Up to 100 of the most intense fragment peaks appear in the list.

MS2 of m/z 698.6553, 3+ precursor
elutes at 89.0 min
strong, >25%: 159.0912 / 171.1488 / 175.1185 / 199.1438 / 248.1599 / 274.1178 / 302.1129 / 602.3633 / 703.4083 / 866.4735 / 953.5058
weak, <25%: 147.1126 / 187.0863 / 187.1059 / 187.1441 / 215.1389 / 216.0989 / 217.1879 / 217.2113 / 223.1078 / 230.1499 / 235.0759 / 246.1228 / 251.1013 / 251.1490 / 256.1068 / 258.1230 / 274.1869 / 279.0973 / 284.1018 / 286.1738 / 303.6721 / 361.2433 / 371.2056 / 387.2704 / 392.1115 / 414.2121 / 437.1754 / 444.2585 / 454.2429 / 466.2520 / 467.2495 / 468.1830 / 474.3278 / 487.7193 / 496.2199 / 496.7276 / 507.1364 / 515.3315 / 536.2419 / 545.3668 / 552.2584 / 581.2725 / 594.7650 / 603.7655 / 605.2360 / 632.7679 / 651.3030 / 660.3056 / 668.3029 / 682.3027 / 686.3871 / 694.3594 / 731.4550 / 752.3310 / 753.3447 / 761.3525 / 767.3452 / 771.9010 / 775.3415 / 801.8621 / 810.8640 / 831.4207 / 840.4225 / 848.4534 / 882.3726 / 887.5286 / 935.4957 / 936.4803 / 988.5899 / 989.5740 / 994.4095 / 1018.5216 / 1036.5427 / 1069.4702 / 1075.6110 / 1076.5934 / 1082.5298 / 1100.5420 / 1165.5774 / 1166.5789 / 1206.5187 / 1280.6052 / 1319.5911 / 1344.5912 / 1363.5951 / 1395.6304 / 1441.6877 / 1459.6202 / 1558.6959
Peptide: VVSWYDN[+0.9840]EM[+15.9949]SYTSQLVR
Assignment confidence: 0.95
Formula: C92H136N22O32S; Calculated monoisotopic mass: 2092.9412 Da; From protein: Glyceraldehyde-3-phosphate dehydrogenase (gapC, Q8DVV3); Residues the ladder does not order: W4-Y5, N7-E8
Ion assignments: y1 = 175.1185, y2 = 274.1869, y3 = 387.2704, y4 = 515.3315, y5 = 602.3633, y6 = 703.4083, y7 = 866.4735, y8 = 953.5058, y9 = 1100.5420, y11 = 1344.5912, y12 = 1459.6202, b2 = 199.1438, b3 = 286.1738, b8 = 994.4095, y6-NH3 = 686.3871, y7-H2O = 848.4534, y8-H2O = 935.4957, y8-NH3 = 936.4803, y9-CH4SO = 1036.5427, y9-H2O = 1082.5298, y10-CH4SO = 1165.5774, y11-CH4SO = 1280.6052, y12-CH4SO = 1395.6304, y13-CH4SO = 1558.6959, b4-H2O = 454.2429, a2 = 171.1488, int(VS) = 187.1059, int(SQ) = 216.0989, int(SY-CO) = 223.1078, int(M[+15.9949]S) = 235.0759, int(SW-CO) = 246.1228, int(SY) = 251.1013, int(SW-H2O) = 256.1068, int(SW) = 274.1178, int(YD) = 279.0973, int(N[+0.9840]EM[+15.9949]) = 392.1115, int(DN[+0.9840]EM[+15.9949]) = 507.1364, immonium W = 159.0912, y10-CH4SO iso1 = 1166.5789

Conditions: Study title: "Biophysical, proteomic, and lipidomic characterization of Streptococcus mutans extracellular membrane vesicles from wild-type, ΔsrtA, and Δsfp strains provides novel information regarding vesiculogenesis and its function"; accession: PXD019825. The sample analysed here came from Streptococcus mutans serotype C. Experimental condition: material: cytoplasmic membrane; medium: Terleckyj defined medium; genotype: wild type. Digestion protease: trypsin. The mass spectrometer used for acquisition was Q Exactive HF.